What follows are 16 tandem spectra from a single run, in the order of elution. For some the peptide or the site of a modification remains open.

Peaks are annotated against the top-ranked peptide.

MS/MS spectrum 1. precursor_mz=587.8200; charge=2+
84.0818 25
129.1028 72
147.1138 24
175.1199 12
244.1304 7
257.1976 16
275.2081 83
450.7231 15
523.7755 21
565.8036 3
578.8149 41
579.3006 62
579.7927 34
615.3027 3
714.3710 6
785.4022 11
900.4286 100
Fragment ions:
147.11 → y1
275.21 → y2
615.30 → b5
714.37 → b6
785.40 → b7
900.43 → b8
450.72 → b8^2+
129.10 → y1-H2O
257.20 → y2-H2O
578.81 → precursor-H2O^2+
579.30 → precursor-NH3^2+
244.13 → DK internal
84.08 → imm. K-NH3
Peptide: TYRGHVADKK - secure
Elemental formula: C51H83N17O15
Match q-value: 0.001
Source protein: Small ribosomal subunit protein uS19 (rpsS, Q88QN1)
Observed mass: 1173.625 Da
Order not shown by the fragments: T1-H5

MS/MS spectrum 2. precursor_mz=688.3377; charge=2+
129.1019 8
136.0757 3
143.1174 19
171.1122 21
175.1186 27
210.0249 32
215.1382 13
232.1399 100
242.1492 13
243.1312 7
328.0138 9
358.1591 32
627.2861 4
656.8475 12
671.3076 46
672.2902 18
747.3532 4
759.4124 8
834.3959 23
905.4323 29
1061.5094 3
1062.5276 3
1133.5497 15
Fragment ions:
175.12 → y1
747.35 → y7
834.40 → y8
905.43 → y9
1133.55 → y11
243.13 → b2
358.16 → b3
215.14 → a2
Peptide: LEDIASGEGDLTR - secure
Elemental formula: C56H94N16O24
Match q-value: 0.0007
Source protein: Methyl-accepting chemotaxis protein McpU (mcpU, Q88NI1)
Observed mass: 1374.661 Da
Order not shown by the fragments: L1-E2, G7-T12

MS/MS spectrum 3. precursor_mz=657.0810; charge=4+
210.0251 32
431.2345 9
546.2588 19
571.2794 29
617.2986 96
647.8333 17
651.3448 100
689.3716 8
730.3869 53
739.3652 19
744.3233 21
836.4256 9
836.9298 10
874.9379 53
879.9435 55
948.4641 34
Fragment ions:
431.23 → y3
546.26 → y4
617.30 → y5
730.39 → y6
836.43 → y15^2+
879.94 → y16^2+
571.28 → b5
739.37 → b7
874.94 → b17^2+
948.46 → b18^2+
836.93 → y15^2+ isotope
Peptide: VDRAEPAQSGLARPDNAFLADQQR - probable
Elemental formula: C110H177N37O38
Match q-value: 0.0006
Source protein: FAD dependent oxidoreductase domain-containing protein (PP_4931, Q88D96)
Observed mass: 2624.295 Da
Order not shown by the fragments: V1-E5, P6-A7, G10-A17, Q22-R24

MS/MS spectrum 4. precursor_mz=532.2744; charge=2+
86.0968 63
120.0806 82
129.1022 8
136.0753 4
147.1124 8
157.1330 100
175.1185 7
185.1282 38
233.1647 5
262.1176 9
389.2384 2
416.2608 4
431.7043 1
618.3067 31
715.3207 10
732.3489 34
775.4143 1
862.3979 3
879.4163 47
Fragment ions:
147.11 → y1
389.24 → y3
618.31 → y6
732.35 → y7
879.42 → y8
185.13 → b2
129.10 → y1-H2O
715.32 → y7-NH3
862.40 → y8-NH3
157.13 → a2
262.12 → FN internal
86.10 → imm. L/I
120.08 → imm. F
Peptide: ALFNGGDLEK - secure
Elemental formula: C47H74N12O16
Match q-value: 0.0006
Source protein: Cytochrome c4 (cc, Q88RK3)
Observed mass: 1062.534 Da
Order not shown by the fragments: A1-L2, G5-D7, L8-E9

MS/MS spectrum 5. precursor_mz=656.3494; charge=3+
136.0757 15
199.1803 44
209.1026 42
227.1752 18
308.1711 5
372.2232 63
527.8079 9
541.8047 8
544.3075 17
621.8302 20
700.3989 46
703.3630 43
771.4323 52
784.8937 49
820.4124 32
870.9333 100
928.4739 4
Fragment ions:
621.83 → y12^2+
703.36 → y13^2+
784.89 → y14^2+
820.41 → y15^2+
870.93 → y16^2+
227.18 → b2
544.31 → b5-H2O
199.18 → a2
136.08 → imm. Y
Peptide: LLTAYYTGRPDATVAAQR - probable
Elemental formula: C87H139N25O27
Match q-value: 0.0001
Source protein: Phosphoglucomutase (pgm, Q88GY7)
Observed mass: 1966.026 Da
Order not shown by the fragments: T7-R18
Probably co-isolated: AHVTKPVVSYIAGVTAPAGK, 3+, precursor 656.04. Ions: b2 209.10, b3 308.17, y4 372.22, y8 700.40, y9 771.43

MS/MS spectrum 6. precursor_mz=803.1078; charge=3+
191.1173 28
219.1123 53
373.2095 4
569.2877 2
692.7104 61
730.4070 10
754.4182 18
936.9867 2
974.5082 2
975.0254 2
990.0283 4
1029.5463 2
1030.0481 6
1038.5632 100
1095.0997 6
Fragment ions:
754.42 → y13^2+
990.03 → y18^2+
1038.56 → y19^2+
692.71 → y19^3+
1095.10 → y20^2+
730.41 → y20^3+
219.11 → b2
1030.05 → y19-NH3^2+
1029.55 → b19-NH3^2+
191.12 → a2
569.29 → PGSLVD internal
Peptide: AFLPGSLVDVRPVRDTTHLEGK - uncertain
Observed mass: 2406.302 Da

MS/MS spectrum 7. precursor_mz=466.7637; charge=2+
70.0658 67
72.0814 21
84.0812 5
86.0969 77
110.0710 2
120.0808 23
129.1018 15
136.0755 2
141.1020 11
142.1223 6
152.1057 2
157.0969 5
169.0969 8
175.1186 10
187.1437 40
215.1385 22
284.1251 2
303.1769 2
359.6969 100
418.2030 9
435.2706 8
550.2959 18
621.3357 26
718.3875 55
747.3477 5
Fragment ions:
175.12 → y1
435.27 → y3
550.30 → y4
621.34 → y5
718.39 → y6
359.70 → y6^2+
215.14 → b2
187.14 → a2
141.10 → PA-CO internal
169.10 → PA internal
284.13 → PAD internal
70.07 → imm. P
86.10 → imm. L/I
120.08 → imm. F
Peptide: LTPADFIR - secure
Elemental formula: C43H69N11O12
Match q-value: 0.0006
Source protein: Tyrosine--tRNA ligase (tyrS, Q88QQ2)
Observed mass: 931.513 Da
Order not shown by the fragments: L1-T2, F6-I7

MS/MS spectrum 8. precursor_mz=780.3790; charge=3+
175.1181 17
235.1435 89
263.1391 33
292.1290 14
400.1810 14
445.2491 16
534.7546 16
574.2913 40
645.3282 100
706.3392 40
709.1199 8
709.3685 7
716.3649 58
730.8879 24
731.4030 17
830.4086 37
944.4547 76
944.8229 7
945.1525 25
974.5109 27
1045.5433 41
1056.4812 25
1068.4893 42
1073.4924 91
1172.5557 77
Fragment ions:
175.12 → y1
445.25 → y4
574.29 → y5
645.33 → y6
716.36 → y7
830.41 → y8
944.45 → y9
1073.49 → y10
1172.56 → y11
263.14 → b2
706.34 → b6
1068.49 → b9
235.14 → a2
292.13 → YQ internal
400.18 → AAEQ internal
Peptide: YVESQVYQAVVENNAAEQAAR - secure
Elemental formula: C100H155N29O36
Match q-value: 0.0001
Source protein: ATP synthase gamma chain (atpG, Q88BX3)
Observed mass: 2338.115 Da
Order not shown by the fragments: Y1-V2, E3-V6, Y7-A9, Q18-A20

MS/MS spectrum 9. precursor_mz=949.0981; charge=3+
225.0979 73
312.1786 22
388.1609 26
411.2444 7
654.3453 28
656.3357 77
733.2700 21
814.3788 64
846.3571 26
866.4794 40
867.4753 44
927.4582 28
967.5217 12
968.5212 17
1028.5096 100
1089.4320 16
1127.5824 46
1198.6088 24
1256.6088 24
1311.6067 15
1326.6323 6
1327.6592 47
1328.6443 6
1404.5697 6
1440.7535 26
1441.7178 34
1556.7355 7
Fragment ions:
312.18 → y2
411.24 → y3
654.35 → y5
814.38 → y6
927.46 → y7
1028.51 → y8
1127.58 → y9
1256.61 → y10
1441.72 → y12
1556.74 → y13
225.10 → b2
388.16 → b3
733.27 → b6
846.36 → b7
1089.43 → b9
1404.57 → b12
Peptide: SHYC(cam)GQLNESLDGQEVTLC(cam)GWVHR - secure
Elemental formula: C120H181N37O40S2
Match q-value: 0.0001
Source protein: Aspartate--tRNA(Asp/Asn) ligase (aspS, Q88NJ4)
Observed mass: 2844.272 Da
Order not shown by the fragments: S1-H2, C4-Q6, N8-E9, S10-L11, G13-Q14, G20-W21, H23-R24

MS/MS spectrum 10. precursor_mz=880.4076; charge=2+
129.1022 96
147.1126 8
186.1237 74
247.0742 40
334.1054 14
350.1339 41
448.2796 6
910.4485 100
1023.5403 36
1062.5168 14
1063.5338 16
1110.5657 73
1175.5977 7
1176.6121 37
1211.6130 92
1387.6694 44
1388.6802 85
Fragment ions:
147.11 → y1
448.28 → y4
910.45 → y8
1023.54 → y9
1110.57 → y10
1211.61 → y11
247.07 → b2
334.11 → b3
129.10 → y1-H2O
Peptide: MDSSQTSLGEFESTLK - secure
Elemental formula: C73H118N18O30S
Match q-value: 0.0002
Source protein: Protein phosphatase CheZ (cheZ, Q88EW3)
Observed mass: 1758.801 Da
Order not shown by the fragments: M1-D2, S4-Q5, G9-E12, S13-L15

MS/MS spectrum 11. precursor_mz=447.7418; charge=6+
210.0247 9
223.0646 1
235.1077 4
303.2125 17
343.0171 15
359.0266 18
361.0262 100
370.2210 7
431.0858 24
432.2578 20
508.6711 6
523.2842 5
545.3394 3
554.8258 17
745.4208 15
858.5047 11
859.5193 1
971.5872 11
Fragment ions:
303.21 → y2
432.26 → y3
545.34 → y4
745.42 → y6
858.50 → y7
971.59 → y8
554.83 → y9^2+
370.22 → y9^3+
Peptide: AADFKGVAHNSAQYIHLLAEIEKR - probable
Elemental formula: C120H189N35O35
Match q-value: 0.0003
Source protein: Glutathione hydrolase proenzyme (ggt, Q88E09)
Observed mass: 2680.407 Da
Order not shown by the fragments: A1-I15, A19-E20, K23-R24

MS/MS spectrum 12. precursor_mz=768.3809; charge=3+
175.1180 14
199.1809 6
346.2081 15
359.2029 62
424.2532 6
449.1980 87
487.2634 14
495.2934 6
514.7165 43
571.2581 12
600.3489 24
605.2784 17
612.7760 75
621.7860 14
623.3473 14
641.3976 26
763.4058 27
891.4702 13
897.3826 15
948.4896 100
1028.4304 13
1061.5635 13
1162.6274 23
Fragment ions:
175.12 → y1
359.20 → y3
487.26 → y4
600.35 → y5
763.41 → y6
891.47 → y7
948.49 → y8
1061.56 → y9
1162.63 → y10
897.38 → b7
449.20 → b7^2+
1028.43 → b8
514.72 → b8^2+
571.26 → b9^2+
621.79 → b10^2+
612.78 → b10-H2O^2+
Peptide: MREHDIDMLTLGQYLQPSR - secure
Elemental formula: C98H159N29O31S2
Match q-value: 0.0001
Source protein: Lipoyl synthase (lipA, Q88DM5)
Observed mass: 2302.121 Da
Order not shown by the fragments: M1-D7, P17-S18

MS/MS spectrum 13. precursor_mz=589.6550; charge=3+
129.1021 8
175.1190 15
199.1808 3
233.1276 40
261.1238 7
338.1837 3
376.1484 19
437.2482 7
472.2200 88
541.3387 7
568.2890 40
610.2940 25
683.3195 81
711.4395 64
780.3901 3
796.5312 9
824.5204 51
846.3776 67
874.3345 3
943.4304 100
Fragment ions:
175.12 → y1
338.18 → y2
437.25 → y3
568.29 → y4
683.32 → y5
846.38 → y6
943.43 → y7
472.22 → y7^2+
541.34 → b5
711.44 → b7
824.52 → b8
796.53 → a8
233.13 → PY-CO internal
261.12 → PY internal
376.15 → PYD internal
Peptide: KIGLELGLPYDMVYR - uncertain; else KLGLELGLPYDMVYR - uncertain
Observed mass: 1765.943 Da

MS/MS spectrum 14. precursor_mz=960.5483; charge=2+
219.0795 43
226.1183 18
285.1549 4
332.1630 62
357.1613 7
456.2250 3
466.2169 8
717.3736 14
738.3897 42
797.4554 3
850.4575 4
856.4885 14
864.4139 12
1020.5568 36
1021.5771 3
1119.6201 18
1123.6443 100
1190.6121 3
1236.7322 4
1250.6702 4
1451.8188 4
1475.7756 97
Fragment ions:
856.49 → y9
1123.64 → y12
1236.73 → y13
1451.82 → y15
285.15 → b3
797.46 → b8
Peptide: GLNLASQLPGLPALAAASQK - probable
Elemental formula: C85H146N24O26
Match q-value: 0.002
Source protein: Acyl-homoserine lactone acylase QuiP (quiP, Q88NU6)
Observed mass: 1919.082 Da
Order not shown by the fragments: G1-N3, L4-A5, S6-Q7, P9-L11, P12-K20

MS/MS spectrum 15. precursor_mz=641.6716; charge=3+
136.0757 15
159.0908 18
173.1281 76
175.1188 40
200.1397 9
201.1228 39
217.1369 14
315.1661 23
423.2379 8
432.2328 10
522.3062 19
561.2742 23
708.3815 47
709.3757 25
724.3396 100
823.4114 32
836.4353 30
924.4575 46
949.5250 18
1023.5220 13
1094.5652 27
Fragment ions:
175.12 → y1
432.23 → y3
561.27 → y4
724.34 → y5
823.41 → y6
924.46 → y7
1023.52 → y8
1094.57 → y9
201.12 → b2
315.17 → b3
173.13 → a2
136.08 → imm. Y
159.09 → imm. W
Peptide: SLNLSNTVAVTVYEAWR - secure
Elemental formula: C86H135N23O27
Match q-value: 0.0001
Source protein: tRNA (cytidine(34)-2'-O)-methyltransferase (trmL, Q88CX8)
Observed mass: 1921.993 Da
Order not shown by the fragments: S1-L2, L4-V8, A15-W16

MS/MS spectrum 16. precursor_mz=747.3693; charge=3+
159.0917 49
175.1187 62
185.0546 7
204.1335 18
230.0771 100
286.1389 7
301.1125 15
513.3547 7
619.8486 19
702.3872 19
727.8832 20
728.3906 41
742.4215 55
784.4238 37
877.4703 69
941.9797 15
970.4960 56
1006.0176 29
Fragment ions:
204.13 → y2
619.85 → y10^2+
727.88 → y12^2+
784.42 → y13^2+
877.47 → y14^2+
941.98 → y15^2+
970.50 → y16^2+
1006.02 → y17^2+
230.08 → b2
301.11 → b3
159.09 → imm. W
Peptide: DNAGEWLTDLRLFDVYQGK - probable
Elemental formula: C101H150N26O32
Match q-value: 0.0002
Source protein: Phenylalanine--tRNA ligase beta subunit (pheT, Q88K22)
Observed mass: 2239.086 Da
Order not shown by the fragments: D1-N2, T8-D9, L10-Q17, G18-K19

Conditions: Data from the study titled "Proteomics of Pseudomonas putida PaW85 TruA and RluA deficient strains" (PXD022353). In terms of species, the sample is from Pseudomonas putida KT2440. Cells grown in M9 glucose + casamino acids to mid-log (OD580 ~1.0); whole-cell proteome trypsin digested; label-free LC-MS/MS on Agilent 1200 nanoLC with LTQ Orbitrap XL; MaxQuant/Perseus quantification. Recorded for this sample: strain: PaW85 (KT2440 isogenic); material: whole cells; genotype: truA deletion; medium: M9 glucose + casamino acids; time: mid-log phase. Proteins were subjected to digestion with trypsin. Mass spectrometer used: LTQ Orbitrap XL.